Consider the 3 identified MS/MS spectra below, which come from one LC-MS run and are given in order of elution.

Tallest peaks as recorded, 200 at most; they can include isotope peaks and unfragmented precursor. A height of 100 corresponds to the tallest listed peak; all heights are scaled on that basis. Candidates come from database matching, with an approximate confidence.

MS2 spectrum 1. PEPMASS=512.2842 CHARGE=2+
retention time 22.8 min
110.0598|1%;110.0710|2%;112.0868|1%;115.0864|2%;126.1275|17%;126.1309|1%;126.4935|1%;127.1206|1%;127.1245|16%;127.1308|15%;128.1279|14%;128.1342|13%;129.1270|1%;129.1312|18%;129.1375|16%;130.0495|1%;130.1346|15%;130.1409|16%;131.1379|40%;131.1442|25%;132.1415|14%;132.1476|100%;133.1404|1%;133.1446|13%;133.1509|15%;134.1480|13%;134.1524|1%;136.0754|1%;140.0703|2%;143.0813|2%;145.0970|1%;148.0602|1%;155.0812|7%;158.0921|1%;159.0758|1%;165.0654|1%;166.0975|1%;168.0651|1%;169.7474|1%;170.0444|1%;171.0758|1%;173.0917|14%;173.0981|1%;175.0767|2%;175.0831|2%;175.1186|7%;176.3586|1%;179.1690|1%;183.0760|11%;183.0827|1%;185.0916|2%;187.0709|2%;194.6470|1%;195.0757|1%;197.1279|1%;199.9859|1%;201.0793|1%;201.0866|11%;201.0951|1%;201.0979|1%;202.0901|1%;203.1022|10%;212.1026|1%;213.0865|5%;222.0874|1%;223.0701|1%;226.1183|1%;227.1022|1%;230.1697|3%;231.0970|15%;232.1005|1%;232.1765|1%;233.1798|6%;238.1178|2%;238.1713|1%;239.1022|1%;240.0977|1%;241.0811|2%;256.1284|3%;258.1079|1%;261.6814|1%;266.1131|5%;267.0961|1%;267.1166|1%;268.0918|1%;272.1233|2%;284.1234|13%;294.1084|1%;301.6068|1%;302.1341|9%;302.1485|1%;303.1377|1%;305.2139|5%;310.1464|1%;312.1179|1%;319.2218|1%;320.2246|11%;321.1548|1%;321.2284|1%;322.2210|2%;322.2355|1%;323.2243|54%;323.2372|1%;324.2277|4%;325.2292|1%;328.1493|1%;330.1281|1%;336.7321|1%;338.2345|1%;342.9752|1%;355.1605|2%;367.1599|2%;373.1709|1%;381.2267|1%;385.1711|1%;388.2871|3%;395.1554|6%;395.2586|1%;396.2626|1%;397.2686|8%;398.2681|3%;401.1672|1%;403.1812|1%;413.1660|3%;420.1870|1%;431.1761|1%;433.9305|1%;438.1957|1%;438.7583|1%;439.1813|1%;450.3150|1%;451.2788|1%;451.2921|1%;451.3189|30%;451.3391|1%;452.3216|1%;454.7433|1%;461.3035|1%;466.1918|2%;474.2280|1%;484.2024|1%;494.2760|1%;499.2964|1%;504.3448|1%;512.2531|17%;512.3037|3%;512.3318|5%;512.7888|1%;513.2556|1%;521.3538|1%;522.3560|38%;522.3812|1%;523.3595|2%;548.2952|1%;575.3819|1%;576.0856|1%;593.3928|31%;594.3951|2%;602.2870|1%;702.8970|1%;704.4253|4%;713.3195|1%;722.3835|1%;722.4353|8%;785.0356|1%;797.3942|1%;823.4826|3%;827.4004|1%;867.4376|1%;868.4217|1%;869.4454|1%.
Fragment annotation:
115.0864: internal-AA-CO
126.1275: reporter ion
126.1309: reporter ion
127.1206: reporter ion
127.1245: reporter ion
127.1308: reporter ion
128.1279: reporter ion
128.1342: reporter ion
129.1270: reporter ion
129.1312: reporter ion
129.1375: reporter ion
130.1346: reporter ion
130.1409: reporter ion
131.1379: reporter ion
131.1442: reporter ion
132.1415: reporter ion
132.1476: reporter ion
133.1404: reporter ion
133.1446: reporter ion
133.1509: reporter ion
134.1480: reporter ion
134.1524: reporter ion
143.0813: internal-AA
173.0917: a2+
183.0760: b2-H2O+
201.0866: b2+
202.0901: b2+ isotope
203.1022: internal-TE-CO
213.0865: internal-TE-H2O
231.0970: internal-TE
232.1005: internal-TE isotope
272.1233: internal-EAA
284.1234: b3-H2O+
302.1341: b3+
303.1377: b3+ isotope
305.2139: cleaved tag
373.1709: internal-ATEA
403.1812: a4+
413.1660: b4-H2O+
431.1761: b4+
438.7583: y6-H2O++
451.3189: y1+
452.3216: y1+ isotope
484.2024: b5-H2O+
504.3448: y2-H2O+
522.3560: y2+
523.3595: y2+ isotope
575.3819: y3-H2O+
593.3928: y3+
594.3951: y3+ isotope
704.4253: y4-H2O+
722.4353: y4+
823.4826: y5+
Best hit: EATEAAK[TMTpro] (0.98)
Modifications: a TMTpro tag on K7; Chemical formula: C37[13C]7H75N9[15N]2O16; Precursor mass error: -3.0 ppm; Intensity explained: 72%; Bonds covered: 5 of 6; Protein match: Alpha-2-HS-glycoprotein (AHSG, P02765); Residues whose order the peaks leave open: E1-A2

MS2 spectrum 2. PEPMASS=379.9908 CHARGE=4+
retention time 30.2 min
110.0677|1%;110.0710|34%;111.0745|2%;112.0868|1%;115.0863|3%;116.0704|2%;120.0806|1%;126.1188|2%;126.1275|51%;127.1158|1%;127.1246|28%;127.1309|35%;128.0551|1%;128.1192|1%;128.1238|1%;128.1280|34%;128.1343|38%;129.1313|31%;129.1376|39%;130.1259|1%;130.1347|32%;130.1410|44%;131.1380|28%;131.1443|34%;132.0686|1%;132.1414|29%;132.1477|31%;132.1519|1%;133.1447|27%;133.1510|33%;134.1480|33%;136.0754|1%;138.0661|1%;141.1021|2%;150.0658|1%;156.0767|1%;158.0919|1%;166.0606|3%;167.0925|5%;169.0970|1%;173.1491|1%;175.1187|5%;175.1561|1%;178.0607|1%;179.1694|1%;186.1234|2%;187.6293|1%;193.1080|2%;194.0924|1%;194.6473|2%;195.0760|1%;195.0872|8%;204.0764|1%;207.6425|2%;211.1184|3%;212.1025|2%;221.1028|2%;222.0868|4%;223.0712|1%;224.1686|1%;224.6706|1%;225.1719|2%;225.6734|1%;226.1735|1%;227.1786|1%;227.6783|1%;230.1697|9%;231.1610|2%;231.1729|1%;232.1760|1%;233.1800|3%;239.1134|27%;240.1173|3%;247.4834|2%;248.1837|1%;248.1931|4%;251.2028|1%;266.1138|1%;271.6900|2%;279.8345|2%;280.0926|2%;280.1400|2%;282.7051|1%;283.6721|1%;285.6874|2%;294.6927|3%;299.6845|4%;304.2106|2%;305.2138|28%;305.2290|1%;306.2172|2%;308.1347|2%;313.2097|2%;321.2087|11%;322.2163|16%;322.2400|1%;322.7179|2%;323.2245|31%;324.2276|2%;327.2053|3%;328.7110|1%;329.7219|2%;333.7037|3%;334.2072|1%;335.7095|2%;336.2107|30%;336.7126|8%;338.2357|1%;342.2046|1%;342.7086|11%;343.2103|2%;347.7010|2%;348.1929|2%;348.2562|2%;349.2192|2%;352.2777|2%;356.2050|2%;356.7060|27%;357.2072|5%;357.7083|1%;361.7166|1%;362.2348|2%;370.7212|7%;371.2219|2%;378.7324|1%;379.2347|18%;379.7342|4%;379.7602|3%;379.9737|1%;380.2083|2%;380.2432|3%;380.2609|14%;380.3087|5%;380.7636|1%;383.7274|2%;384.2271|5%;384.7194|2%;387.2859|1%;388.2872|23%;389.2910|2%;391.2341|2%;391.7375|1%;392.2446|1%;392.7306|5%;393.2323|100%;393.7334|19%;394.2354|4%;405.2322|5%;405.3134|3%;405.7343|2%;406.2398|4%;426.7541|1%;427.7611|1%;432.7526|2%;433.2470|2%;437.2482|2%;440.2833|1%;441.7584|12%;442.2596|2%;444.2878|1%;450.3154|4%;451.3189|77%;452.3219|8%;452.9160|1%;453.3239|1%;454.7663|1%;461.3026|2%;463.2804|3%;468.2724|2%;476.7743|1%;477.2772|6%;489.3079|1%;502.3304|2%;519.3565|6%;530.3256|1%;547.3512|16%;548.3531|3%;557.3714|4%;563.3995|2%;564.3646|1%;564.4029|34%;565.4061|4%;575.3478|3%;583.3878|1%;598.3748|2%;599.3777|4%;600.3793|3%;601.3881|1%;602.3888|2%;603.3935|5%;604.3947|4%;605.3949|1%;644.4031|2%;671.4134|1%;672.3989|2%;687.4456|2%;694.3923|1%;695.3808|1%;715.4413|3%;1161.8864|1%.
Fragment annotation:
110.0710: Imm-H
111.0745: Imm-H isotope
126.1188: reporter ion
126.1275: reporter ion
127.1246: reporter ion
127.1309: reporter ion
128.1238: reporter ion
128.1280: reporter ion
128.1343: reporter ion
129.1313: reporter ion
129.1376: reporter ion
130.1347: reporter ion
130.1410: reporter ion
131.1380: reporter ion
131.1443: reporter ion
132.1414: reporter ion
132.1477: reporter ion
132.1519: reporter ion
133.1447: reporter ion
133.1510: reporter ion
134.1480: reporter ion
141.1021: internal-PA-CO
169.0970: internal-PA
211.1184: a2+
212.1025: internal-NP
221.1028: b2-H2O+
239.1134: b2+
240.1173: b2+ isotope
282.7051: y2++
305.2138: cleaved tag
306.2172: cleaved tag isotope
327.2053: b3-H2O++
336.2107: b3++
336.7126: b3++ isotope
384.2271: b4-H2O++
384.7194: b4-NH3++
393.2323: b4++
393.7334: b4++ isotope
394.2354: b4++ 2nd isotope
432.7526: b5-H2O++
433.2470: b5-NH3++
441.7584: b5++
442.2596: b5++ isotope
451.3189: y1+
452.3219: y1+ isotope
453.3239: y1+ 2nd isotope
468.2724: b6-H2O++
477.2772: b6++
519.3565: internal-K[TMTpro]N-CO
547.3512: internal-K[TMTpro]N
548.3531: internal-K[TMTpro]N isotope
564.4029: y2+
565.4061: y2+ isotope
644.4031: internal-K[TMTpro]NP
671.4134: b3+
715.4413: internal-K[TMTpro]NPA
Best hit: THK[TMTpro]NPALK[TMTpro] (0.99)
Modifications: a TMTpro tag on K3 and a TMTpro tag on K8; Chemical formula: C56[13C]14H119N15[15N]4O17; Precursor mass error: -2.7 ppm; Intensity explained: 70%; Bonds covered: 6 of 7; Protein match: Adenylyl cyclase-associated protein 1 (CAP1, Q01518); Residues whose order the peaks leave open: T1-H2

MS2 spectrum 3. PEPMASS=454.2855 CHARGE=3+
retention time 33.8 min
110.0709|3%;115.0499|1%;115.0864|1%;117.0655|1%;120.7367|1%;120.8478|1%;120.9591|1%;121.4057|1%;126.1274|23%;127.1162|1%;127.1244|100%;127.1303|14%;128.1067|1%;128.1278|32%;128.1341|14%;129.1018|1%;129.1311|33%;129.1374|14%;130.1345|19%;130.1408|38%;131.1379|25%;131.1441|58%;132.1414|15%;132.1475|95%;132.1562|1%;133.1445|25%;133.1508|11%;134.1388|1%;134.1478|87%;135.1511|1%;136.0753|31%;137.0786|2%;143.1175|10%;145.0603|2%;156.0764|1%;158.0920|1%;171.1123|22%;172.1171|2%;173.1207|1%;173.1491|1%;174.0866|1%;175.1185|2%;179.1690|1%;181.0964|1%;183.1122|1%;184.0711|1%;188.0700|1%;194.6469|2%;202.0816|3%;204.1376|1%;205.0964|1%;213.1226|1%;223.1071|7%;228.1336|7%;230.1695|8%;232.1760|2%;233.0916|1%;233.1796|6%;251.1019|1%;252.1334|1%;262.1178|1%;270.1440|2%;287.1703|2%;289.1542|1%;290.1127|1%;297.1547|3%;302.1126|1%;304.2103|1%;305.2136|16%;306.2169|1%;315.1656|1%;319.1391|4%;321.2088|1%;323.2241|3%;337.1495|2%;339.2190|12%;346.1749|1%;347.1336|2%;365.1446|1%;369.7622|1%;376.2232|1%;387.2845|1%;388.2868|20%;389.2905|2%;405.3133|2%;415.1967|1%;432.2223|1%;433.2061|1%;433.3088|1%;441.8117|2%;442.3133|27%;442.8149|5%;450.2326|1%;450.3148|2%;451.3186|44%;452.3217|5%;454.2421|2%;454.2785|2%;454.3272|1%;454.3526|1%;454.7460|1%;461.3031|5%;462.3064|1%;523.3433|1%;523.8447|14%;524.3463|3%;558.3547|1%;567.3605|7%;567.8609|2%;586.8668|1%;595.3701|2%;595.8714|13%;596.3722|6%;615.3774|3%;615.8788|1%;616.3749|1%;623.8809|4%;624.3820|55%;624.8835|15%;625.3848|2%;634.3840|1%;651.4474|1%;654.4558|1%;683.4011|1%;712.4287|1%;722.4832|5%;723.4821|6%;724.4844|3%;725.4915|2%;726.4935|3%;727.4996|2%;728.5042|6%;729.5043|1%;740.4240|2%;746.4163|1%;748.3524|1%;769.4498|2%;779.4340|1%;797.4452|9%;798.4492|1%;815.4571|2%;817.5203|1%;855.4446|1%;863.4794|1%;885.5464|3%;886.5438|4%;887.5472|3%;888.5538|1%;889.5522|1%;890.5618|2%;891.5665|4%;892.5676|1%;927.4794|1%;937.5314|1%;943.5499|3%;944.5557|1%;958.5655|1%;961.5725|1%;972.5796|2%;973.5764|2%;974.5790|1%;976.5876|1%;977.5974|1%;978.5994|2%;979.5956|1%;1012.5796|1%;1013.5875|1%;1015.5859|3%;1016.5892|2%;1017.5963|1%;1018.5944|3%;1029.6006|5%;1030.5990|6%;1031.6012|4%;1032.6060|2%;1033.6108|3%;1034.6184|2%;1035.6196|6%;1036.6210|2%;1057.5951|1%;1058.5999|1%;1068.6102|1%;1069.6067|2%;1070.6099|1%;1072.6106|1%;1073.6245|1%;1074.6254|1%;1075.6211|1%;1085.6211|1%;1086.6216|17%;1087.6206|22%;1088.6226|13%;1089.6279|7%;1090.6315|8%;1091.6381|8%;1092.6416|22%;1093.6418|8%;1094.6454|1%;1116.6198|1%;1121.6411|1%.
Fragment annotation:
115.0499: internal-GG
117.0655: internal-GS-CO
126.1274: reporter ion
127.1244: reporter ion
127.1303: reporter ion
128.1278: reporter ion
128.1341: reporter ion
129.1311: reporter ion
129.1374: reporter ion
130.1345: reporter ion
130.1408: reporter ion
131.1379: reporter ion
131.1441: reporter ion
132.1414: reporter ion
132.1475: reporter ion
133.1445: reporter ion
133.1508: reporter ion
134.1478: reporter ion
135.1511: reporter ion
136.0753: Imm-Y
137.0786: Imm-Y isotope
143.1175: a2+
145.0603: internal-GS
171.1123: b2+
172.1171: b2+ isotope
173.1207: b2+ 2nd isotope
184.0711: internal-GGS-H2O
202.0816: internal-GGS
223.1071: internal-SY-CO
228.1336: b3+
233.0916: internal-SY-H2O
251.1019: internal-SY
287.1703: a4+
297.1547: b4-H2O+
305.2136: cleaved tag
306.2169: cleaved tag isotope
315.1656: b4+
365.1446: internal-GGSY
433.3088: y1-H2O+
442.3133: y2++
442.8149: y2++ isotope
451.3186: y1+
452.3217: y1+ isotope
523.8447: y3++
524.3463: y3++ isotope
558.3547: y4-H2O++
567.3605: y4++
567.8609: y4++ isotope
586.8668: y5-H2O++
595.8714: y5++
596.3722: internal-YK[TMTpro]
615.3774: y6-H2O++
615.8788: y6-H2O++ isotope
616.3749: y6-H2O++ 2nd isotope
624.3820: y6++
624.8835: y6++ isotope
625.3848: y6++ 2nd isotope
683.4011: internal-SYK[TMTpro]
740.4240: internal-GSYK[TMTpro]
Best hit: IGGSYK[TMTpro]K[TMTpro] (0.99)
Modifications: a TMTpro tag on K6 and a TMTpro tag on K7; Chemical formula: C50[13C]14H107N11[15N]4O16; Precursor mass error: -1.8 ppm; Intensity explained: 71%; Bonds covered: 6 of 6; Protein match: Ceruloplasmin (CP, P00450); Residues whose order the peaks leave open: none

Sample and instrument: The biological material was derived from Homo sapiens. For digestion, trypsin was used. Measured on Orbitrap Exploris 480 (HCD).